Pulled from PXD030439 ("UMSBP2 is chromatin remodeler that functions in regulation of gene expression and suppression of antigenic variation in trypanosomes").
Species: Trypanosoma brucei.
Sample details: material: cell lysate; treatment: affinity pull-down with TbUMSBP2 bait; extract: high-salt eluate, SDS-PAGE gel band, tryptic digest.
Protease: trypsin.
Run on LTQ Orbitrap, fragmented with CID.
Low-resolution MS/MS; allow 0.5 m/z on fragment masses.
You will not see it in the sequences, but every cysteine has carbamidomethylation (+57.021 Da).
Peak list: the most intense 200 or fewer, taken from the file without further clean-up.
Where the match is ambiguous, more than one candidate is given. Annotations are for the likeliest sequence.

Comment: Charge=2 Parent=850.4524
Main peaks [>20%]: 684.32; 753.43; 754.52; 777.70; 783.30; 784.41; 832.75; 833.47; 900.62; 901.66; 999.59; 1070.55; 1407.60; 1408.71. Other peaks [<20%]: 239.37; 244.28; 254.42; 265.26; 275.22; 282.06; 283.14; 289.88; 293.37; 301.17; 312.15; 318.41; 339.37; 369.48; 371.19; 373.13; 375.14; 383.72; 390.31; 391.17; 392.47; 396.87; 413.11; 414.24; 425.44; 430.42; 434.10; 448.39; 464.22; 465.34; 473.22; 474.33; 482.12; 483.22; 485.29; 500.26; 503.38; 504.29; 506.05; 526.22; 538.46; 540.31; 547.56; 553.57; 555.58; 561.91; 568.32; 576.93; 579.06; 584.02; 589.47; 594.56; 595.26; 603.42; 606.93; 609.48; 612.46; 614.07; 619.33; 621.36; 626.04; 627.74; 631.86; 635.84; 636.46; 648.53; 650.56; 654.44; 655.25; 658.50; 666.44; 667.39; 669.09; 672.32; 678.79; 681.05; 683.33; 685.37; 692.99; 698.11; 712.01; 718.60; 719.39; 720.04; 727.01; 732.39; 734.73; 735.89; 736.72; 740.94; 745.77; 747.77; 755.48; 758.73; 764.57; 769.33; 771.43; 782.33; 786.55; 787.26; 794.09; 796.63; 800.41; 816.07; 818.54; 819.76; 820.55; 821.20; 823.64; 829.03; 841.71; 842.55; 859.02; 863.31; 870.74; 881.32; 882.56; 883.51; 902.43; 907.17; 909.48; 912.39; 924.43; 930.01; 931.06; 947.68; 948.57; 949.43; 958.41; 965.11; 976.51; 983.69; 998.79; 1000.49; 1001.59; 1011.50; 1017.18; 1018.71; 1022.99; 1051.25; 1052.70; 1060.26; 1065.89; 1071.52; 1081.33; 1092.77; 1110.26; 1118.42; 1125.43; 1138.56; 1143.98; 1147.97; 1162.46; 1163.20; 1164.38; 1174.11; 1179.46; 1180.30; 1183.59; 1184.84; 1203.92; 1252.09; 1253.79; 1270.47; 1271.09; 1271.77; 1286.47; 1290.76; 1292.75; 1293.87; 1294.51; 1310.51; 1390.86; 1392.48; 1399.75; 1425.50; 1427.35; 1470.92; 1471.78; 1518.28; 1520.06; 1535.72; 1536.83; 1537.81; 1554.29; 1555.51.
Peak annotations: 275.22 is y2 +KK, 390.31 is y3 +D, 503.38 is y4 +L, 666.44 is y5 +Y, 753.43 is y6 +S, 900.62 is y7 +F, 999.59 is y8 +V, 1070.55 is y9 +A, 1183.59 is y10 +L, 635.84 is y11++ +S, 735.89 is y13++ +AE, 882.56 is y7-H2O, 413.11 is b4-NH3, 683.33 is b7-H2O, 684.32 is b7-NH3, 782.33 is b8-H2O, 783.30 is b8-NH3, 1292.75 is b12-H2O, 1407.60 is b13-H2O, 1536.83 is b14-NH3, 777.70 is b14++ or y14-H2O++, 841.71 is p-H2O++, 391.17 is y3 M+1, 414.24 is b4-NH3 M+1, 504.29 is y4 M+1, 685.37 is b7-NH3 M+1, 754.52 is y6 M+1, 901.66 is y7 M+1, 1000.49 is y8 M+1, 1071.52 is y9 M+1, 1293.87 is b12-H2O M+1, 1537.81 is b14-NH3 M+1
Assignment: QTAESLAVFSYLDKK, 99%
Calculated monoisotopic mass: 1698.8829 Da; Intensity explained: 44%